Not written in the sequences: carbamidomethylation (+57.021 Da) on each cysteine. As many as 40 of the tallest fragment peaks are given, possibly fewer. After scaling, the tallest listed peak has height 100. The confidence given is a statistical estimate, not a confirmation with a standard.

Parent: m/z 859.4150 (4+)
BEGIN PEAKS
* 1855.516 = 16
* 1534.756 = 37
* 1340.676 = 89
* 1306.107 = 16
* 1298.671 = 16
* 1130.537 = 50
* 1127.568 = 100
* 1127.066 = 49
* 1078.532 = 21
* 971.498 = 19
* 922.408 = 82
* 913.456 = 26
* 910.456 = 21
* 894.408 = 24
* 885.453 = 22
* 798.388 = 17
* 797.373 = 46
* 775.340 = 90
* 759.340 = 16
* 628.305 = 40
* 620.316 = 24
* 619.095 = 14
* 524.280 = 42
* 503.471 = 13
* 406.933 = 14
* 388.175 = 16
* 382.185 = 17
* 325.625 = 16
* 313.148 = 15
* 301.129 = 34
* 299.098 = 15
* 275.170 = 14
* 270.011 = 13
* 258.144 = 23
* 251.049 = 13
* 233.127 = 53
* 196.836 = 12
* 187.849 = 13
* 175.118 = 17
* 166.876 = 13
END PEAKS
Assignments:
- y1 +R, 175.12
- y4 +VYS, 524.28
- y7 +ASD, 797.37
- y8 +I, 910.46
- y10 +GY, 1130.54
- y12 +PL, 1340.68
- y14 +GH, 1534.76
- y21^2+, 1078.53
- y22^2+ +P, 1127.07
- b2 +HY, 301.13
- b5 +VLD, 628.31
- b6 +M(+15.99), 775.34
- b6^2+, 388.18
- b7 +F, 922.41
- b3-H2O, 382.19
- a7, 894.41
- internal PSGA, 313.15
- y22^2+ 13C, 1127.57
Candidates: {"HYVLDM(+15.99)FPYPSGAGLHVGHPLGYIASDVYSR": "90%"}
Modified residues: oxidation on M6 | Molecular formula: C159H228N40O44S | Theoretical neutral mass: 3433.6554 Da | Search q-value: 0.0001 | Observed mass: 3433.631 Da

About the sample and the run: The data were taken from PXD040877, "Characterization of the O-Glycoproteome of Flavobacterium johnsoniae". Material from Flavobacterium johnsoniae UW101 was analysed. The proteins underwent trypsin digestion. Recorded on Orbitrap Fusion Lumos.